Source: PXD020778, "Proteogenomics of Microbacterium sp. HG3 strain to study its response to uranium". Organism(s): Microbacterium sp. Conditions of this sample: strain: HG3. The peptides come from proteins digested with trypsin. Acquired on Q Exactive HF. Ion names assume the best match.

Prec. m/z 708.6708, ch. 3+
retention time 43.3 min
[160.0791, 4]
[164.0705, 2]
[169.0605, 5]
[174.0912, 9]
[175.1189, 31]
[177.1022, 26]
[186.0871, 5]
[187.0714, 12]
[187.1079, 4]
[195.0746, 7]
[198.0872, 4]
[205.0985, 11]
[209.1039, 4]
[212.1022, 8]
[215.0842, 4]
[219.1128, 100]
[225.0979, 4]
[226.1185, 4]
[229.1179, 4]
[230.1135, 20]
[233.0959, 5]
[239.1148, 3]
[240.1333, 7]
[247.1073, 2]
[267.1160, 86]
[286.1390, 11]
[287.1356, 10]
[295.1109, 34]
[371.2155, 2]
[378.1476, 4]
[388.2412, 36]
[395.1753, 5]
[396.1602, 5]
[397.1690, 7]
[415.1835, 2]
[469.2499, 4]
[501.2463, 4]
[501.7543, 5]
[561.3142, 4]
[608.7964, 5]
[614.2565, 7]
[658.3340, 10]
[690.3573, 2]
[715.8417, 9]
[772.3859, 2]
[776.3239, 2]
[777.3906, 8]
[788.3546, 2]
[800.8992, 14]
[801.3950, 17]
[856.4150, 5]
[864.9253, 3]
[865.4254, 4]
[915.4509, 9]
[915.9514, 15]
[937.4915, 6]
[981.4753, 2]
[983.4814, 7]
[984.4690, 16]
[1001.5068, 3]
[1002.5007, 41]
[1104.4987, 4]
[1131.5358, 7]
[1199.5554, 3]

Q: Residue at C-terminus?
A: R (arginine).

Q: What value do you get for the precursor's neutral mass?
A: Multiplying (m/z − 1.00728) by 3 gives a neutral mass of 2122.991 Da.

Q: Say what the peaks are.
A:
y1	175.1189
internal QG	186.0871
internal AD	187.0714
internal VS	187.1079
internal MT-CO	205.0985
internal TQ-H2O	212.1022
internal MT-H2O	215.0842
internal QP	226.1185
internal ID	229.1179
internal TQ	230.1135
internal MT	233.0959
a2	267.1160
internal GID	286.1390
internal TQG	287.1356
b2	295.1109
y3-NH3	371.2155
b3-H2O	378.1476
y3	388.2412
b3	396.1602
y9(2+)	501.2463
y11(2+)	608.7964
internal PVC(+57.02)AAD	614.2565
y12(2+)	658.3340
y13(2+)	715.8417
y14(2+)	772.3859
y7-NH3	788.3546
y15(2+)	800.8992
y15(2+) 13C	801.3950
y16-NH3(2+)	856.4150
y16(2+)	864.9253
y16(2+) 13C	865.4254
y17(2+)	915.4509
y17(2+) 13C	915.9514
y9-H2O	983.4814
y9-NH3	984.4690
y11-NH3	1199.5554

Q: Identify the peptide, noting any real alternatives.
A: YMTQGIDVSQPVC(+57.02)AADGRR (0.99)

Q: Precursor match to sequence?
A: The m/z calculates to 708.6702, so the error is +0.8 ppm.

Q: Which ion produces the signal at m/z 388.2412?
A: Ion: y3. m/z: 388.2412. Corresponds to the last 3 residues (GRR), charge 1+.

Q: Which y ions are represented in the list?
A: y1, y3, y9, y11, y12, y13, y14, y15, y16 and y17.